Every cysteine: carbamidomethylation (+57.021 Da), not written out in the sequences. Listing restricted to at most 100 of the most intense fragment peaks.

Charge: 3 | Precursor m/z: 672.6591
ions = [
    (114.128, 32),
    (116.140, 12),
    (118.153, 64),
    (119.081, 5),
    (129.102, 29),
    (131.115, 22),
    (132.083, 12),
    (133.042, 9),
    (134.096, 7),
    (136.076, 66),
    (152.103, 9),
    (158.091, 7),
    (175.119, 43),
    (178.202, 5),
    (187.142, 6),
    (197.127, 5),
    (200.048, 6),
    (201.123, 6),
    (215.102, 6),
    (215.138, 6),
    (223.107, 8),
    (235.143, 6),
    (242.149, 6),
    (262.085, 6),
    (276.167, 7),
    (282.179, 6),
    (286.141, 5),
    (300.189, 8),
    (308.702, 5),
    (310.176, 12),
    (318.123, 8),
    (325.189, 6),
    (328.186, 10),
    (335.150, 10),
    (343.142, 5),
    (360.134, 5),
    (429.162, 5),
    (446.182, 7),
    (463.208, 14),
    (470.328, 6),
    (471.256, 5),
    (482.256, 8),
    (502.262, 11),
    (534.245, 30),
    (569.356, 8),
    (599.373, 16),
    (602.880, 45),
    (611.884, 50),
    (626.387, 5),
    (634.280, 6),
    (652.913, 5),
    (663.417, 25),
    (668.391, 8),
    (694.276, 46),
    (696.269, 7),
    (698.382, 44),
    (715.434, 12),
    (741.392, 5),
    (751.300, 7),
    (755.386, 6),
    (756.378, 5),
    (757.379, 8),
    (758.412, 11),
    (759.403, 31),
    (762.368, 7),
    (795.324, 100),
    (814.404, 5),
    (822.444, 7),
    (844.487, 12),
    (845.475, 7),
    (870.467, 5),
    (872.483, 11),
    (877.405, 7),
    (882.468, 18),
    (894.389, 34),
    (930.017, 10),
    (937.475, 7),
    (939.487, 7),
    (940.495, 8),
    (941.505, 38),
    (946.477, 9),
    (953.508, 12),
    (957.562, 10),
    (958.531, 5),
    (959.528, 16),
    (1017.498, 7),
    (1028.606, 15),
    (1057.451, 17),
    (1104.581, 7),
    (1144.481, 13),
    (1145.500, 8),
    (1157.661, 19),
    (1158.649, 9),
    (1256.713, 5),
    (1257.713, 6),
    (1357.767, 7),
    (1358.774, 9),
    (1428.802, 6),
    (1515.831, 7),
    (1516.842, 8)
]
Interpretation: [+32.0564]-LPVQECLSYVTCAQCR
How sure: 90%
Other candidates: none close
Modified residues: a deuterated dimethyl label on the N-terminus
Molecular formula: C84H134[2H]4N24O27S3
Calculated monoisotopic mass: 2014.9576 Da
Mass error: -1.1 ppm
Backbone bonds with an ion: 12 of 15
Measured neutral mass: 2014.955 Da
Order not fixed by the main ion series: L1-Q4
Fragment ions: y6 = 795.324, imm. Y = 136.076, a1 = 118.153, y5 = 694.276, y1 = 175.119, b8-H2O = 941.505, y7 = 894.389, b6 = 759.403, y4 = 534.245, y8 = 1057.451, b5 = 599.373, b8 = 959.528, y3 = 463.208, y9 = 1144.481, a7 = 844.487, b7 = 872.483, y2 = 335.150, imm. C(cam) = 133.042, y2-NH3 = 318.123, b9-H2O = 1104.581, y3-NH3 = 446.182, y1-NH3 = 158.091, b4 = 470.328, int(LS) = 201.123, int(TC) = 262.085, int(PVQ) = 325.189, int(PV) = 197.127, b6-H2O = 741.392, int(CAQ) = 360.134

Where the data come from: Taxonomy: Mus musculus. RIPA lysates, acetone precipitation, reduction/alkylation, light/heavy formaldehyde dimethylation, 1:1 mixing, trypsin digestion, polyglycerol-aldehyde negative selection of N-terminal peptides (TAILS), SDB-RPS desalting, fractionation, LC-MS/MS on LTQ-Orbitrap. Sample conditions: strain: C57BL/6; material: primary cortical neurons (embryonic, 7 days in vitro); medium: neurobasal medium with B27; extract: N-terminal peptide enrichment (TAILS); fraction: fraction 1. The proteins underwent trypsin digestion. The fragmentation method was HCD, and the measurements were made on LTQ Orbitrap.